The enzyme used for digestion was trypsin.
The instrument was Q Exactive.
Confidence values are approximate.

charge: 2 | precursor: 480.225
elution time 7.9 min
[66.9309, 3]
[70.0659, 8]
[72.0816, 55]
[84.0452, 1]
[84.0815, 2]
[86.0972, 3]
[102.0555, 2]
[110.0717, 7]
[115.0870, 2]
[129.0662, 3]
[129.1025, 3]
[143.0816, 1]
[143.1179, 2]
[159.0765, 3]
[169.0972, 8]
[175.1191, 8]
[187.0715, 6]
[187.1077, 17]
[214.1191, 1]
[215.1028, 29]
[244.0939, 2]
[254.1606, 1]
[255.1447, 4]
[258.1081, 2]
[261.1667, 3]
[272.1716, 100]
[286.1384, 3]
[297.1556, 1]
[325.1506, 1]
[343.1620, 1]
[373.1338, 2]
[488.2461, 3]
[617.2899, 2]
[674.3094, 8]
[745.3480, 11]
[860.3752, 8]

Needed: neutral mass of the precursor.
958.435 Da. Working: subtract the proton mass 1.00728 from the m/z, then multiply by 2.

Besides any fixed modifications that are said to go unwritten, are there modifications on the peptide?
Nope.

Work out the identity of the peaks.
175.1191 y1 +R; 272.1716 y2 +P; 488.2461 y4 +TD; 617.2899 y5 +E; 674.3094 y6 +G; 745.3480 y7 +A; 860.3752 y8 +D; 215.1028 b2 +VD; 286.1384 b3 +A; 343.1620 b4 +G; 254.1606 y2-18; 255.1447 y2-17; 325.1506 b4-18; 187.1077 a2; 129.0662 internal-AG; 159.0765 internal-DA-28; 187.0715 internal-DA; 244.0939 internal-DAG; 258.1081 internal-AGE; 373.1338 internal-DAGE; 70.0659 Imm-P; 72.0816 Imm-V; 84.0452 Imm-E-18; 102.0555 Imm-E

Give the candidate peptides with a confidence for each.
VDAGETDPR
Certainty: 0.99